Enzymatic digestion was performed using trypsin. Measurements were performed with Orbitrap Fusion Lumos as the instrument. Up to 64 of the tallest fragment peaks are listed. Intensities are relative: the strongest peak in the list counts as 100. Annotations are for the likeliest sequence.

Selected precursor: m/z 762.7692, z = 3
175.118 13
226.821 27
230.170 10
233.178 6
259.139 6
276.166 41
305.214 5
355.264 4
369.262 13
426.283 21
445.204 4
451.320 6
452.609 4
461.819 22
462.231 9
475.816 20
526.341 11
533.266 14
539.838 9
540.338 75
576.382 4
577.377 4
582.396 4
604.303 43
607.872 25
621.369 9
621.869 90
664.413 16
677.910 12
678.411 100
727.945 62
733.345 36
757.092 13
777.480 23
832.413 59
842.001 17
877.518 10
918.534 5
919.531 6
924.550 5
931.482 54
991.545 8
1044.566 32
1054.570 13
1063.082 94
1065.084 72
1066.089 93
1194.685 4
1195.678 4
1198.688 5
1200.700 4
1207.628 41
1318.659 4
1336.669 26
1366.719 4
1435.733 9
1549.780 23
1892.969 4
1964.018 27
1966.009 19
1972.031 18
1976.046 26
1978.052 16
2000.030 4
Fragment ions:
175.118 → y1
259.139 → y2-17
276.166 → y2
305.214 → cleaved tag
369.262 → b1(2+)
426.283 → b2(2+)
445.204 → y4-17
462.231 → y4
475.816 → b3(2+)
533.266 → y5
540.338 → b4(2+)
604.303 → y6
621.869 → b5(2+)
678.411 → b6(2+)
727.945 → b7(2+)
733.345 → y7
757.092 → precursor-17(3+)
777.480 → b8(2+)
832.413 → y8
842.001 → b9(2+)
877.518 → b10(2+)
931.482 → y9
1044.566 → y10
1207.628 → y11
1318.659 → y12-18
1336.669 → y12
1435.733 → y13
1549.780 → y14
Sequence: (tmtpro)-K(tmtpro)NVEYLVVEAAGETR [99%]
Modified residues: a TMTpro tag on the N-terminus and a TMTpro tag on K1; Elemental formula: C89[13C]14H170N22[15N]4O31; Mass error: -0.8 ppm; Share of listed intensity explained: 59%; Backbone bonds with an ion: 13 of 14; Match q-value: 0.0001; Order not shown by the fragments: G12-E13